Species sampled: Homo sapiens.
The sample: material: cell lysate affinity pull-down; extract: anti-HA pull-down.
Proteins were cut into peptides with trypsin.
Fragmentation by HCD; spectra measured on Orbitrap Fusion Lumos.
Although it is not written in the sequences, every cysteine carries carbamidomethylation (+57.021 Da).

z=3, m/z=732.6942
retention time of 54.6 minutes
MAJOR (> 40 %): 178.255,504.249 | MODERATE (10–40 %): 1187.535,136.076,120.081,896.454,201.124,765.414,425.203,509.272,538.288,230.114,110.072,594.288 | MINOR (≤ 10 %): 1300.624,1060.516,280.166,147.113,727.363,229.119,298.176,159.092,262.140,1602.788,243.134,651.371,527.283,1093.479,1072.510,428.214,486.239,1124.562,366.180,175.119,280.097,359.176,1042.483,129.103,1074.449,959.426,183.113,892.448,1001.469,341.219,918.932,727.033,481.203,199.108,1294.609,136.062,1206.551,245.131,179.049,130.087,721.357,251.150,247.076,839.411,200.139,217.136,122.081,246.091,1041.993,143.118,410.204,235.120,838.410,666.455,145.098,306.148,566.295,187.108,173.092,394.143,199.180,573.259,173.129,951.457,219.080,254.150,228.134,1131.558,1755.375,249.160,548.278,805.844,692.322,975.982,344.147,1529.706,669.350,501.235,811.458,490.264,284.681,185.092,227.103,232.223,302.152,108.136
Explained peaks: immonium H (110.072), immonium F (120.081), y1-H2O (129.103), y1-NH3 (130.087), immonium Y (136.076), y1 (147.113), a2 (201.124), b2 (229.119), y2 (262.140), int NIL (341.219), b3 (344.147), int LMN (359.176), int DIH (366.180), y3 (425.203), int DDIH (481.203), b8 2+ (501.235), y4 (538.288), a5 (566.295), b5 (594.288), y5 (651.371), y6 (765.414), b7 (838.410), y7 (896.454), b8 (1001.469), y17 2+ (1041.993), b9 (1072.510), y9 (1124.562), b10 (1187.535), b11 (1300.624), y13 (1602.788)
Proposed sequence: LDDIHPFYADLMNILYDK - confident
PTMs: none; Molecular formula: C102H150N22O30S; Calculated monoisotopic mass: 2195.0609 Da; Precursor mass error: -0.1 ppm; Backbone bonds with an ion: 15 of 17; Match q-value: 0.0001; From protein: GTP-binding protein 4 (GTPBP4, Q9BZE4); Protein positions: 72-89; Order taken from the database: I4-H5, P6-F7